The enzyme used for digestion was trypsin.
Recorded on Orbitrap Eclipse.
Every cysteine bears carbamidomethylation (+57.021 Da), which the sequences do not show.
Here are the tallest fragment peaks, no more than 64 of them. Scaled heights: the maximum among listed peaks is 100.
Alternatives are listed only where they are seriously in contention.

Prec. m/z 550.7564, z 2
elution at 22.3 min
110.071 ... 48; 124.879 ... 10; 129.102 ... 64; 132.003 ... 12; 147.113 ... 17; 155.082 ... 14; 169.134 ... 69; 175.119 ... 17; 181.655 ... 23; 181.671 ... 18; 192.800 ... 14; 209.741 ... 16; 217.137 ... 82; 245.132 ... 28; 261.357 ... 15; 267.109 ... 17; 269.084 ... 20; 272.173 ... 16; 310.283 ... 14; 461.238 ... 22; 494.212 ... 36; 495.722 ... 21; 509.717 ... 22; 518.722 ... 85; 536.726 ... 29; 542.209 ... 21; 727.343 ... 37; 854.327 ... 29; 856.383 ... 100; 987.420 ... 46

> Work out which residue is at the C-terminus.
That is lysine (K).

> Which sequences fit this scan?
- LMEEHAGGEK | 0.99

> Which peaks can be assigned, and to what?
147.113: y1, 461.238: y5, 727.343: y7, 856.383: y8, 987.420: y9, 494.212: y9(2+), 245.132: b2, 129.102: y1-H2O, 217.137: a2, 267.109: internal-EH, 110.071: imm. H

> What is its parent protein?
UPF0039 protein Rv2851c (Rv2851c, P9WFQ5), residues 67 to 76.

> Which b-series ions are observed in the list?
b2.